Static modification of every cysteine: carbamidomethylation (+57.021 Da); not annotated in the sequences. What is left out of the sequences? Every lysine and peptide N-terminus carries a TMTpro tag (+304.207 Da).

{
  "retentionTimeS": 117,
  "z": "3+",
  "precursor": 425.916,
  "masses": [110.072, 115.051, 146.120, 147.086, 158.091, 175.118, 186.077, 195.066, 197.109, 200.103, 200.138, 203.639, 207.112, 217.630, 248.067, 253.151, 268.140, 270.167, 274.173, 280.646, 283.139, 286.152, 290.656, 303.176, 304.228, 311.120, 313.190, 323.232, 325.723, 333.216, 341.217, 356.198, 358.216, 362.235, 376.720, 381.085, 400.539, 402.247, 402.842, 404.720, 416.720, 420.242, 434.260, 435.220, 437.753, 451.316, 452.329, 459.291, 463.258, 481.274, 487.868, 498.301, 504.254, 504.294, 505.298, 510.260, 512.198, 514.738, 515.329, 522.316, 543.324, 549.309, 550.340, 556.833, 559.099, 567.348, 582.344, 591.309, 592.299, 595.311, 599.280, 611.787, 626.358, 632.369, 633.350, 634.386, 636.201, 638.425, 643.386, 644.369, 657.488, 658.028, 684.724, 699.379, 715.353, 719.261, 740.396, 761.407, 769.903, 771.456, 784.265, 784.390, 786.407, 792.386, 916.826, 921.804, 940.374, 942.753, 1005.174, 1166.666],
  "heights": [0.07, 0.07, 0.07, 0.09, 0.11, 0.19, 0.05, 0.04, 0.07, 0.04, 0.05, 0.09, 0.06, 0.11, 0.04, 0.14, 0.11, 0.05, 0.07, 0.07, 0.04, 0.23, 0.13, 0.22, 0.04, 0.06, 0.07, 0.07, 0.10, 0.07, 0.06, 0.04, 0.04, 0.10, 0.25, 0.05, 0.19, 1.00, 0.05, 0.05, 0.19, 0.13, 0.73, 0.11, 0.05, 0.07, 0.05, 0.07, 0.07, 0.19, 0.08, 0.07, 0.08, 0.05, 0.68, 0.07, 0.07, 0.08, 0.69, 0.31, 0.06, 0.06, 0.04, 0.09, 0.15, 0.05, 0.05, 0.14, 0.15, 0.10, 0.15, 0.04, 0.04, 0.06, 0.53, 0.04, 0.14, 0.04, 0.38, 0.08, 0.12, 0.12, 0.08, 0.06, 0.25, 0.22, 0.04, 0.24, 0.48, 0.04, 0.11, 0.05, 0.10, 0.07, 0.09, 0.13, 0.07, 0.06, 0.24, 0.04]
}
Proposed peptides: {"EAQQLVQR": "high"}
Theoretical neutral mass: 1274.7267 Da
Share of listed intensity explained: 40%
Backbone bonds with an ion: 7 of 7
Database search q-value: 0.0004
Species: Homo sapiens
Stretches of unproven order: none
Annotation:
m/z 175.12: y_1
m/z 303.18: y_2
m/z 402.25: y_3
m/z 515.33: y_4
m/z 643.39: y_5
m/z 771.46: y_6
m/z 434.26: b_1
m/z 505.30: b_2
m/z 633.35: b_3
m/z 761.41: b_4
m/z 158.09: y_1-17
m/z 286.15: y_2-17
m/z 498.30: y_4-17
m/z 626.36: y_5-17
m/z 420.24: parent-17^3
m/z 341.22: int QLV

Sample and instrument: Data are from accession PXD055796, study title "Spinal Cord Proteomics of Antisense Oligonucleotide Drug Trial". Biological source: Homo sapiens. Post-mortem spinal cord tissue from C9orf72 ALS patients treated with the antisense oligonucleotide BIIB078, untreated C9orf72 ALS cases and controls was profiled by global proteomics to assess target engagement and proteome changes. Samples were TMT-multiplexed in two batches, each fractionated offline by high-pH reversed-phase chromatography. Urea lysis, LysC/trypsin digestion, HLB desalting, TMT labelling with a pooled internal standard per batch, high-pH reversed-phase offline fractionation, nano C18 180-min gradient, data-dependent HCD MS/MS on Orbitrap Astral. Experimental condition: run type: fraction series; material: spinal cord tissue; extract: high-pH reversed-phase peptide fraction; fraction: 55. The peptides result from digestion with trypsin. Fragmentation was carried out by HCD, with Orbitrap Astral as the instrument.